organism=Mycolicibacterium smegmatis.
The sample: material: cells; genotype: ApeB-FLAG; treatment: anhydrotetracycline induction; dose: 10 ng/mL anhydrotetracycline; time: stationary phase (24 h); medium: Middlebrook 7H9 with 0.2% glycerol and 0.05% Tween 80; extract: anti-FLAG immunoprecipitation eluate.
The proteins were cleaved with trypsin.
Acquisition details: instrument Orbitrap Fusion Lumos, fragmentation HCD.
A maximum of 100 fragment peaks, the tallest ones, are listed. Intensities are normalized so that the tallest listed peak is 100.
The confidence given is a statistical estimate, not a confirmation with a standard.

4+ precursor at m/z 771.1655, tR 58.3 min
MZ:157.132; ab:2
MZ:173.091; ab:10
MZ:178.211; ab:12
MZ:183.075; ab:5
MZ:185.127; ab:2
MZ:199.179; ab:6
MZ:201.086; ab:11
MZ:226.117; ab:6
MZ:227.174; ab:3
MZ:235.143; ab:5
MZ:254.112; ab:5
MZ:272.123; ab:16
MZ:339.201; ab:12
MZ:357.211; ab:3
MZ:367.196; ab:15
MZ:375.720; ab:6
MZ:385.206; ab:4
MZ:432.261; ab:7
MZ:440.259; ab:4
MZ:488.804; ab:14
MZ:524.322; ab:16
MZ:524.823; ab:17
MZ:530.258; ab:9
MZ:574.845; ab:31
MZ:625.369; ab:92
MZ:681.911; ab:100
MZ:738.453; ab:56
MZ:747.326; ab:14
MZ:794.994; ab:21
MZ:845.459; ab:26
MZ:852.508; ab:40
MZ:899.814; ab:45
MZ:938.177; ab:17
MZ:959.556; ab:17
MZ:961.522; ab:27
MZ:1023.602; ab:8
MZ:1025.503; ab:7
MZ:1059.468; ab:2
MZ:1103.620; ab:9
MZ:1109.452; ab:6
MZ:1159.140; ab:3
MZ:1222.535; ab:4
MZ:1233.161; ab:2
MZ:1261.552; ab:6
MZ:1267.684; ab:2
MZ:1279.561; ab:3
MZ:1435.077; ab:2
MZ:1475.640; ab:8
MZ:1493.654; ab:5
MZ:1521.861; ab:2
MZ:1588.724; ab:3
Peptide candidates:
#1 EAALYAEQC(cam)KDVDIIITTALIPGRPAPR (very high)
Elemental formula: C136H225N37O42S
Error: +0.0 ppm
Share of listed intensity explained: 86%
What each peak is: AL-28 internal 157.132, a2 173.091, b2-18 183.075, AL internal 185.127, II-28 internal 199.179, b2 201.086, II internal 227.174, b3-18 254.112, b3 272.123, a4 357.211, b4-18 367.196, y7(2+) 375.720, b4 385.206, y8(2+) 432.261, y4 440.259, y9(2+) 488.804, y10(2+) 524.322, y10(2+) M+1 524.823, b5-18 530.258, y11(2+) 574.845, y12(2+) 625.369, y13(2+) 681.911, y14(2+) 738.453, b13(2+) 747.326, y15(2+) 794.994, y23(3+) 845.459, y16(2+) 852.508, y24(3+) 899.814, y18(2+) 959.556, y19(2+) 1023.602, y20(2+) 1103.620, y21-17(2+) 1159.140, b11-18 1261.552, y23(2+) 1267.684, b11 1279.561, b13-18 1475.640, b13 1493.654, b14-18 1588.724